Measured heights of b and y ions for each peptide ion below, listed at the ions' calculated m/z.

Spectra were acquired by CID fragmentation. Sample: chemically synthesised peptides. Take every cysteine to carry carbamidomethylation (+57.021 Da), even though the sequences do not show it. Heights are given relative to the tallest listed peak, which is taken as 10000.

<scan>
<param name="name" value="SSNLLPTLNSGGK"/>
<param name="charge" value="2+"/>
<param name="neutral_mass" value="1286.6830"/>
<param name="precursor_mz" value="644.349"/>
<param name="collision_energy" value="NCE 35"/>
<productMz>773.415 515.282 886.499 402.198 462.231 289.114 557.317 999.583</productMz>
<intensity>10000 4900 2100 1300 400 300 200 200</intensity>
<label>"y8+" "b5+" "y9+" "b4+" "y5+" "b3+" "y11++" "y10+"</label>
</scan>

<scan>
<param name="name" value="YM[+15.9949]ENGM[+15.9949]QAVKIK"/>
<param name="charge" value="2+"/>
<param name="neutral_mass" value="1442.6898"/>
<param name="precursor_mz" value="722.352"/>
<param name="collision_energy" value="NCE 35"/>
<productMz>1133.598 388.292 1056.412 640.820 1184.507 686.456 1004.556 1297.592 558.397 649.299 890.513 311.106 487.360 567.303 260.197 833.491 440.149 554.192 758.248 957.344 445.760 611.213 886.307 343.732 417.249 502.781 592.757 1280.634</productMz>
<intensity>10000 8076 6924 5386 5386 5000 4614 4614 4231 3845 3845 3462 3462 3462 3076 3076 2693 1923 1923 1923 1154 1154 1154 385 385 385 385 385</intensity>
<label>"y10+" "y3+" "b9+" "y11++" "b10+" "y6+" "y9+" "b11+" "y5+" "b11++" "y8+" "b2+" "y4+" "y10++" "y2+" "y7+" "b3+" "b4+" "b6+" "b8+" "y8++" "b5+" "b7+" "y6++" "y7++" "y9++" "b10++" "y11+"</label>
</scan>

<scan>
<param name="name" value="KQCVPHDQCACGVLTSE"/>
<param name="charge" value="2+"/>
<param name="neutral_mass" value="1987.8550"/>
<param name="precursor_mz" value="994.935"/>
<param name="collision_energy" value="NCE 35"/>
<productMz>1473.610 770.826 827.368 877.892 865.398 921.408 516.260 1540.645 1224.525 1384.556 750.372 930.887 1124.471 721.292 1239.498 866.858 1153.488 765.345 449.224 1441.577 1732.709 692.781 836.382 1376.557 548.293 605.314 1572.678 1653.729 613.313 336.140 417.191 612.766 737.308 577.247</productMz>
<intensity>10000 8901 8599 6899 3899 3701 3401 2900 2500 1700 1600 1600 1500 1200 1200 1100 1100 800 600 600 600 500 500 500 400 400 400 400 300 200 200 200 200 100</intensity>
<label>"y13+" "b13++" "b14++" "b15++" "b7+" "b16++" "b4+" "b13+" "b10+" "b11+" "b6+" "y16++" "y10+" "b12++" "y11+" "y15++" "b9+" "y7+" "y4+" "b12+" "y15+" "b11++" "y8+" "y12+" "y5+" "y6+" "y14+" "b14+" "b5+" "y3+" "b3+" "b10++" "y13++" "b9++"</label>
</scan>

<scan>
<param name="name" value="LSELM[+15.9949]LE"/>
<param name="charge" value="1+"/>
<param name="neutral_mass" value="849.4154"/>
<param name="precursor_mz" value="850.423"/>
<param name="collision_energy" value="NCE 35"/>
<productMz>703.370 590.285 408.180 521.264 261.145 650.307 443.250 330.166 737.339</productMz>
<intensity>10000 6699 2700 1400 900 700 600 500 300</intensity>
<label>"b6+" "b5+" "y3+" "y4+" "y2+" "y5+" "b4+" "b3+" "y6+"</label>
</scan>

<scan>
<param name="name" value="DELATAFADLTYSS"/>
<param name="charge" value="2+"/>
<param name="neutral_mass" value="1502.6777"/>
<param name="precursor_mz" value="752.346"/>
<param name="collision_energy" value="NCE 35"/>
<productMz>685.304 903.409 601.283 819.388 974.447 1047.499 429.198 530.246 1075.494 457.193 570.277 934.415 1148.547 1311.610 358.161 1146.531</productMz>
<intensity>10000 5714 4286 3570 2857 2857 2143 2143 2143 1428 1428 1428 1428 1428 714 714</intensity>
<label>"y6+" "y8+" "b6+" "b8+" "y9+" "b10+" "b4+" "b5+" "y10+" "y4+" "y5+" "b9+" "b11+" "b12+" "b3+" "y11+"</label>
</scan>